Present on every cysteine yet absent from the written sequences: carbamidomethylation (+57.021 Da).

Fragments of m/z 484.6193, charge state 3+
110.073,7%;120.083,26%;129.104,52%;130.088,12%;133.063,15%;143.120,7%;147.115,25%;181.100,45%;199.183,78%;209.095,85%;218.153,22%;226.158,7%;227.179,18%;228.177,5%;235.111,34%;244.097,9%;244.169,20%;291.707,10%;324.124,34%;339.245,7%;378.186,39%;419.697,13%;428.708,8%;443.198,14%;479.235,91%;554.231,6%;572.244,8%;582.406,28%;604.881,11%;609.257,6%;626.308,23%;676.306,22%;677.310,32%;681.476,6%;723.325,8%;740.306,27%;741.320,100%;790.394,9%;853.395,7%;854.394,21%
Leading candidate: DQNGEVKVPLKPK, fairly confident, 90%
Chemical formula: C64H110N18O20
Explained intensity: 18%
Backbone bonds with an ion: 5 of 12
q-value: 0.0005
Stretches of unproven order: D1-Q2, N3-K7, P9-K11
Labelled peaks:
m/z 129.104: y1-18
m/z 582.406: y5
m/z 147.115: y1
m/z 244.169: y2
m/z 130.088: y1-17
m/z 604.881: y11^2
m/z 291.707: y5^2
m/z 244.097: b2
m/z 226.158: y2-18
m/z 681.476: y6

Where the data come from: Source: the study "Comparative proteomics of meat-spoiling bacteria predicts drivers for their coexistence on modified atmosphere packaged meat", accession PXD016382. Conditions of this sample: material: bacterial cells; medium: meat simulation medium; time: exponential growth phase. The digesting enzyme was trypsin. These are HCD spectra acquired on Q Exactive HF-X.